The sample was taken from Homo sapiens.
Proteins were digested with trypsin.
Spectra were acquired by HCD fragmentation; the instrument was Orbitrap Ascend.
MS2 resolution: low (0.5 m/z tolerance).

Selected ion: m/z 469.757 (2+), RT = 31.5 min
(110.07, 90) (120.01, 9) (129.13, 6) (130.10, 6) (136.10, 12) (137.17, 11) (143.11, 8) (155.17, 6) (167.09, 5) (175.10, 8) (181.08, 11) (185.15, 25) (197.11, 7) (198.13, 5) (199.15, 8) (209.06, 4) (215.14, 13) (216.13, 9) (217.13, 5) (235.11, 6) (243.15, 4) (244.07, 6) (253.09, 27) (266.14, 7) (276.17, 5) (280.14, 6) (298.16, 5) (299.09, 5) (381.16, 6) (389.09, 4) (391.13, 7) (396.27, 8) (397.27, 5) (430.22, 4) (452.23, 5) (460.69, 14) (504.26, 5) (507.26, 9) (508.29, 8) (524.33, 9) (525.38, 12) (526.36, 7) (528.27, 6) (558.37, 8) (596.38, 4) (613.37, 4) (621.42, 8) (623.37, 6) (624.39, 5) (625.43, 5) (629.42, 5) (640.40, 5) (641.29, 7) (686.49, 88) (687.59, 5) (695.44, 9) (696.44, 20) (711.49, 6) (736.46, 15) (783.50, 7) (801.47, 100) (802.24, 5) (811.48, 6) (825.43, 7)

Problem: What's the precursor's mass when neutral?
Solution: By the relation M = (m/z − 1.00728) × 2, M is 937.499 Da.

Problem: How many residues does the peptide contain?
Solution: Length: 8 residues.

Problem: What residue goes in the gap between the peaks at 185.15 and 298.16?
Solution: The step is 113.01; leucine or isoleucine (L/I) has residue mass 113.08 and matches it.

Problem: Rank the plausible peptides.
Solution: HDGAFLIR(+10.01)
How sure: 99%

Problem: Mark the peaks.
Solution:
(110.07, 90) [?] (120.01, 9) [immonium F] (129.13, 6) [?] (130.10, 6) [?] (136.10, 12) [?] (137.17, 11) [?] (143.11, 8) [?] (155.17, 6) [?] (167.09, 5) [y1-H2O] (175.10, 8) [?] (181.08, 11) [?] (185.15, 25) [y1] (197.11, 7) [?] (198.13, 5) [?] (199.15, 8) [?] (209.06, 4) [?] (215.14, 13) [?] (216.13, 9) [?] (217.13, 5) [?] (235.11, 6) [b2-H2O] (243.15, 4) [?] (244.07, 6) [?] (253.09, 27) [b2] (266.14, 7) [?] (276.17, 5) [?] (280.14, 6) [?] (298.16, 5) [y2] (299.09, 5) [?] (381.16, 6) [b4] (389.09, 4) [?] (391.13, 7) [?] (396.27, 8) [?] (397.27, 5) [?] (430.22, 4) [?] (452.23, 5) [?] (460.69, 14) [parent-H2O^2] (504.26, 5) [?] (507.26, 9) [?] (508.29, 8) [?] (524.33, 9) [?] (525.38, 12) [?] (526.36, 7) [?] (528.27, 6) [b5] (558.37, 8) [y4] (596.38, 4) [?] (613.37, 4) [a6] (621.42, 8) [?] (623.37, 6) [b6-H2O] (624.39, 5) [?] (625.43, 5) [?] (629.42, 5) [y5] (640.40, 5) [?] (641.29, 7) [b6] (686.49, 88) [y6] (687.59, 5) [y6 isotope] (695.44, 9) [?] (696.44, 20) [?] (711.49, 6) [?] (736.46, 15) [b7-H2O] (783.50, 7) [y7-H2O] (801.47, 100) [y7] (802.24, 5) [?] (811.48, 6) [?] (825.43, 7) [?]

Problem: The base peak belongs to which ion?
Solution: The ion observed at m/z 801.47 is y7. It represents the last 7 residues (DGAFLIR), charge 1+.

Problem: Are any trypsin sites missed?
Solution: Zero missed sites.

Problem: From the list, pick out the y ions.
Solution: y1, y2, y4, y5, y6 and y7.

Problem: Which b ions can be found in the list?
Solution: b2, b4, b5 and b6.